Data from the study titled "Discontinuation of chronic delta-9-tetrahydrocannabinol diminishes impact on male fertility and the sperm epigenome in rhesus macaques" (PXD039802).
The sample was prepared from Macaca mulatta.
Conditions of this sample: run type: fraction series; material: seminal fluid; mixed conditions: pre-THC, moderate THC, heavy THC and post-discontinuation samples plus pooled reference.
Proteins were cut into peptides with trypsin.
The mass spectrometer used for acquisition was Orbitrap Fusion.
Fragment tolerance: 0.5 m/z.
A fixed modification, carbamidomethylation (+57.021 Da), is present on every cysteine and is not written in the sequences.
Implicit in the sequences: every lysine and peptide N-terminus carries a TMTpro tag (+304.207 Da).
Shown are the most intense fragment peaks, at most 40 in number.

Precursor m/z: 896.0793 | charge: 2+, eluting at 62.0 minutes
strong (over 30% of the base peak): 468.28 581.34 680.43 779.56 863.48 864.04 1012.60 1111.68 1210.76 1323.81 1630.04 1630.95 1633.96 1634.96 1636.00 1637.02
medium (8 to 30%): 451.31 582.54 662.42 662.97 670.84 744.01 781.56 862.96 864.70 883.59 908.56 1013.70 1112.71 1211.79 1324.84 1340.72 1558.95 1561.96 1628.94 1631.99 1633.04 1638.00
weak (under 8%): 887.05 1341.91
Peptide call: YIVVEKK
Confidence: 99%
Also possible: none found
Modified residues: only the fixed ones | Intensity explained: 43% | Bond coverage: 6 of 6 | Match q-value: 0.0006 | Observed mass: 1790.144 Da
Assigned peaks: 1210.76 y5; 779.56 b4; 1111.68 y4; 1323.81 y6; 680.43 b3; 1012.60 y3; 581.34 b2; 468.28 b1; 883.59 y2; 908.56 b5; 1340.72 b6; 451.31 y1; 670.84 b6++; 1211.79 y5 iso1; 662.42 b3-H2O; 1324.84 y6 iso1; 1112.71 y4 iso1; 1013.70 y3 iso1; 1341.91 b6 iso1; 887.05 precursor-H2O++